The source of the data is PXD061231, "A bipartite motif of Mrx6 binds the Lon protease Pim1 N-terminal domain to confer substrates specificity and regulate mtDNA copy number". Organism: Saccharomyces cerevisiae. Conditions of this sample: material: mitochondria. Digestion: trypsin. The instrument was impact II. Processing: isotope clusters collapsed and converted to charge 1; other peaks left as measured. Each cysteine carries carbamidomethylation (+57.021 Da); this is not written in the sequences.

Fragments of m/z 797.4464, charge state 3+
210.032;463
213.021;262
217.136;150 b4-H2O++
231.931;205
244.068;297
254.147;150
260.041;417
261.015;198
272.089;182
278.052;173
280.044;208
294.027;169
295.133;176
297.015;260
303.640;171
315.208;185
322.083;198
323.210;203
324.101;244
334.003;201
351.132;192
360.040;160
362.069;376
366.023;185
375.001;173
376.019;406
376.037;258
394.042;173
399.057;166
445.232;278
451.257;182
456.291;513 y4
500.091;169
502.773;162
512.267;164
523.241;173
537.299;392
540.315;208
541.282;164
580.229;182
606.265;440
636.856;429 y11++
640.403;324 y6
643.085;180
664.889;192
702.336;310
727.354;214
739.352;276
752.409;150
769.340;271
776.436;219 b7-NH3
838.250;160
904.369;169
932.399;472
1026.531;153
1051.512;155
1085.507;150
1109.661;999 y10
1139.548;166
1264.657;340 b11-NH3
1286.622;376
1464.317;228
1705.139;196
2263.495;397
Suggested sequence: QKPPKDVPEVYPQMLALPIAR, low